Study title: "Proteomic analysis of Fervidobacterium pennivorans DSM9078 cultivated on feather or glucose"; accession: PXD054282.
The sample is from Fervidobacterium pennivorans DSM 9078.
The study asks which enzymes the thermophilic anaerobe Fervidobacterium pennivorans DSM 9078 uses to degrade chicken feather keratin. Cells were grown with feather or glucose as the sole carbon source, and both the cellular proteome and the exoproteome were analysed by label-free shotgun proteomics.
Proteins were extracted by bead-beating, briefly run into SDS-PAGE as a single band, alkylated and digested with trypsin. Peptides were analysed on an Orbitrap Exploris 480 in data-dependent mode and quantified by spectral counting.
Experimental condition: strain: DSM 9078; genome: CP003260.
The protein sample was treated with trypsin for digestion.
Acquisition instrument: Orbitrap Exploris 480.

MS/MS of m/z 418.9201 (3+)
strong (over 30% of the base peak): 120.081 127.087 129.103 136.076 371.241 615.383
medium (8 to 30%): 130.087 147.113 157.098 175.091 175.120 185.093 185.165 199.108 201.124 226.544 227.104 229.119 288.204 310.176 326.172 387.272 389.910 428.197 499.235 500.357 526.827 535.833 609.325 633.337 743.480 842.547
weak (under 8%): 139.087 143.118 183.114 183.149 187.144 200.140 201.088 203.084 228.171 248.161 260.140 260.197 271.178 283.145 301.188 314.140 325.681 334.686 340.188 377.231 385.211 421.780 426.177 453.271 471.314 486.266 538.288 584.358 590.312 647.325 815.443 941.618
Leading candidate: SPEVVKDIVIR (very high, 99%)
Elemental formula: C56H99N15O17
Calculated mass: 1253.7343 Da
Explained intensity: 28%
Bond coverage: 10 of 10
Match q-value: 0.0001
Measured neutral mass: 1253.738 Da
Stretches of unproven order: none
Identified fragments: a2+ (157.098); y1+ (175.120); b2+ (185.093); y2-NH3+ (271.178); y2+ (288.204); b3+ (314.140); int(PEV) (326.172); y3+ (387.272); y10+++ (389.910); y7++ (421.780); y8++ (471.314); y4+ (500.357); y9-H2O++ (526.827); y9++ (535.833); y10++ (584.358); y5+ (615.383); y6+ (743.480); y7+ (842.547); y8+ (941.618)